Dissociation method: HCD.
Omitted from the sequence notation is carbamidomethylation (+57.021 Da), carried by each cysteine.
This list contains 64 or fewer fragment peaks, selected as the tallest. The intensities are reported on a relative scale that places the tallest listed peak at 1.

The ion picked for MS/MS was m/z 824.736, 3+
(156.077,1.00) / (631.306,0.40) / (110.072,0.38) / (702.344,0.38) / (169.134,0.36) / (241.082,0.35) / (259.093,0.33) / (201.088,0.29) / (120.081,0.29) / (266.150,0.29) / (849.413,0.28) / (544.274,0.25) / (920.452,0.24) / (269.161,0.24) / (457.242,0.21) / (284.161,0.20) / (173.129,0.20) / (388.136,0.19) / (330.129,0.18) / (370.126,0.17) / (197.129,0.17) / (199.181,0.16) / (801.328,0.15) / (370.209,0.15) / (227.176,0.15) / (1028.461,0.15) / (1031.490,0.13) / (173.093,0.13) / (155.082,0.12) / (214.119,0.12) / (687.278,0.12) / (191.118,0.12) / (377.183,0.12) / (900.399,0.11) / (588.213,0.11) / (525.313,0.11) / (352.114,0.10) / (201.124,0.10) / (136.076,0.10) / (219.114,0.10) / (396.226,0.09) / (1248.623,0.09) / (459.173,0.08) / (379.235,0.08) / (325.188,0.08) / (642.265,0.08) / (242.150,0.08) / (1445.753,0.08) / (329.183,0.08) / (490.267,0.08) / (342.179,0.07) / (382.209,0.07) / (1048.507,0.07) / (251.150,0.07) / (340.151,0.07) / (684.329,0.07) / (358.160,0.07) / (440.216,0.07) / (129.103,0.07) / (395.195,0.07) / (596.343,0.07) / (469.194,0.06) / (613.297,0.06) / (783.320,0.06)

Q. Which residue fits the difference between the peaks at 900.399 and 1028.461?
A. Gap of 128.062 observed, consistent with residue mass 128.059 for glutamine (Q).

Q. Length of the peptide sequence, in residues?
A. It contains 24 residues.

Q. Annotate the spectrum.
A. y1 +H = 156.077 | y2 +L = 269.161 | y3 +T = 370.209 | y4 +S = 457.242 | y5 +S = 544.274 | y6 +S = 631.306 | y7 +A = 702.344 | y8 +F = 849.413 | y9 +A = 920.452 | y10 +Q = 1048.507 | y12 +SI = 1248.623 | b2 +AE = 201.088 | b3 +E = 330.129 | b4 +E = 459.173 | b5 +E = 588.213 | b6 +V = 687.278 | b8 +GG = 801.328 | b9 +V = 900.399 | b10 +Q = 1028.461 | y2-H2O = 251.150 | y6-H2O = 613.297 | y7-H2O = 684.329 | y10-NH3 = 1031.490 | b8-H2O = 783.320 | a2 = 173.093 | internal PV-CO = 169.134 | internal SI-CO = 173.129 | internal AF-CO = 191.118 | internal PV = 197.129 | internal SI = 201.124 | internal VGG = 214.119 | internal AF = 219.114 | internal EE-H2O = 241.082 | internal IQ = 242.150 | internal EE = 259.093 | internal PVS-H2O = 266.150 | internal PVS = 284.161 | internal VQP = 325.188 | internal SIQ = 329.183 | internal EEV-H2O = 340.151 | internal GGVQ = 342.179 | internal EEV = 358.160 | internal EEE-H2O = 370.126 | internal AFAS = 377.183 | internal GVQP = 382.209 | internal EEE = 388.136 | internal PVSIQA = 596.343 | H immonium = 110.072 | F immonium = 120.081

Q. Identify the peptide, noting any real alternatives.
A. AEEEEVGGVQPVSIQAFASSSTLH
Confidence in the match: almost certain

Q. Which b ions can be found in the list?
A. b2, b3, b4, b5, b6, b8, b9 and b10.

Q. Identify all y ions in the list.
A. y1, y2, y3, y4, y5, y6, y7, y8, y9, y10 and y12.

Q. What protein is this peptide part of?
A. Acid-sensing ion channel 1 (ASIC1, P78348), residues 5 to 28.

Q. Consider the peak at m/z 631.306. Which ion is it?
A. m/z 631.306 is identified as y6, representing the last 6 residues (SSSTLH), charge 1+.